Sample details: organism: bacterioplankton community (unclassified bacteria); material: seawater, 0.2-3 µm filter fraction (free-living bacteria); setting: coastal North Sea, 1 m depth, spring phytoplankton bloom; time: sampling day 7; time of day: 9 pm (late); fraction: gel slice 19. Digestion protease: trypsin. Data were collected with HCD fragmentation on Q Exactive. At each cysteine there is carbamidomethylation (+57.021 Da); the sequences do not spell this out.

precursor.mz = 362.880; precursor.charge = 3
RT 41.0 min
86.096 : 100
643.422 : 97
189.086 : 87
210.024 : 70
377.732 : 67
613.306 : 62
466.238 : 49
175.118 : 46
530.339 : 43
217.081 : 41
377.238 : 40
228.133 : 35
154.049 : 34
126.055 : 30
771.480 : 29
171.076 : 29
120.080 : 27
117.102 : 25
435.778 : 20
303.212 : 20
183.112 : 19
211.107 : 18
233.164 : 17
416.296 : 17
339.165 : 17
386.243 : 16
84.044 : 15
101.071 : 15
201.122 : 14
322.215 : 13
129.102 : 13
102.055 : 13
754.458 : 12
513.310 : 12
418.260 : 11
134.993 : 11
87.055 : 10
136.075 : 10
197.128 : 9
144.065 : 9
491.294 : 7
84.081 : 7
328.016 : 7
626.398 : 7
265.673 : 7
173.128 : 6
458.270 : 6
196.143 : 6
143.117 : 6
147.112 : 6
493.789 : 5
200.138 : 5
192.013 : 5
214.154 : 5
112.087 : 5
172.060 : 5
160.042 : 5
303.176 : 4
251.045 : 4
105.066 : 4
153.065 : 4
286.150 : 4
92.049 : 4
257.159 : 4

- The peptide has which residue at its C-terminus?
  Arginine, R.

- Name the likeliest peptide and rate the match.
  SEVQLNIKR [99%]

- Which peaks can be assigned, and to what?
  84.04 [imm. E-H2O], 84.08 [imm. K-NH3], 86.10 [imm. L/I], 87.06 [imm. N], 101.07 [imm. Q], 102.06 [imm. E], 112.09 [imm. R-NH3], 175.12 [y_1], 189.09 [a_2], 200.14 [y_3-NH3++], 217.08 [b_2], 228.13 [int. VQ], 257.16 [y_4-NH3++], 265.67 [y_4++], 303.21 [y_2], 322.22 [y_5++], 377.73 [y_6-NH3++], 386.24 [y_6++], 416.30 [y_3], 435.78 [y_7++], 491.29 [y_8-H2O++], 513.31 [y_4-NH3], 530.34 [y_4], 626.40 [y_5-NH3], 643.42 [y_5], 754.46 [y_6-NH3], 771.48 [y_6]

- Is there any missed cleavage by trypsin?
  1, after K8.

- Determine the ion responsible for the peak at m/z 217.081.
  Ion b_2 is the peak at m/z 217.081: the first 2 residues (SE), charge 1+.

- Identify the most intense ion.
  m/z 86.096 is due to imm. L/I, that is, the immonium ion of leucine or isoleucine.

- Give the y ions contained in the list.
  y1, y2, y3, y4, y5, y6 and y7.